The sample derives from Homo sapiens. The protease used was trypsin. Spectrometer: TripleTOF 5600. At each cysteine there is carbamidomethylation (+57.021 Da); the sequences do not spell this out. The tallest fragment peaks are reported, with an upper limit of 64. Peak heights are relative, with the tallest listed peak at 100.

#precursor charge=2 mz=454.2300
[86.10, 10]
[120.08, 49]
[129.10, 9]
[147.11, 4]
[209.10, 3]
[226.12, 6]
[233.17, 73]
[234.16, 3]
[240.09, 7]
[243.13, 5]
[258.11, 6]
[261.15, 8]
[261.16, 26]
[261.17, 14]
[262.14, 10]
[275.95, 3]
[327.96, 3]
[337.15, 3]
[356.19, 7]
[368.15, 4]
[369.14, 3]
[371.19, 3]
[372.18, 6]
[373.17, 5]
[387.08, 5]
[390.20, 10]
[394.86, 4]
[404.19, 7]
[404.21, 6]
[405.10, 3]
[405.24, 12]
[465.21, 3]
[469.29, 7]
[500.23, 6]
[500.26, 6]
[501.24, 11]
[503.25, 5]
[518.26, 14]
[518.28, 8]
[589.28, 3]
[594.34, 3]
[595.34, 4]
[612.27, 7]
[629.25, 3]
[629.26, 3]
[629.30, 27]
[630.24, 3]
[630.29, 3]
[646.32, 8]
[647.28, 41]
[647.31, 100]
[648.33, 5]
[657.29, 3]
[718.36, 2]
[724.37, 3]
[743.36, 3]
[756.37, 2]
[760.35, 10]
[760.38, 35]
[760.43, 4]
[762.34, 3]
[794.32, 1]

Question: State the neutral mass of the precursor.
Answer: The expression (m/z − 1.00728) × 2 evaluates to 906.445 Da.

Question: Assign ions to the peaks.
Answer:
147.11 y1
404.21 y3
518.26 y4
647.31 y5
760.38 y6
261.16 b2
390.20 b3
629.30 y5-H2O
630.29 y5-NH3
743.36 y6-NH3
372.18 y6-NH3²⁺
233.17 a2
258.11 internal QE
86.10 imm. L/I
120.08 imm. F

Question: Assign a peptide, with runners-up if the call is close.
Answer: FIENQEK
Est. probability: 0.90
Runners-up: none in contention

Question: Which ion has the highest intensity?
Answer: m/z 647.31 is assigned as y5, that is, the last 5 residues (ENQEK), charge 1+.

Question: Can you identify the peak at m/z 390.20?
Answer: The peak at m/z 390.20 is the ion b3, which here means the first 3 residues (FIE), charge 1+.

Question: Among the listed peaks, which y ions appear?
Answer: y1, y3, y4, y5 and y6.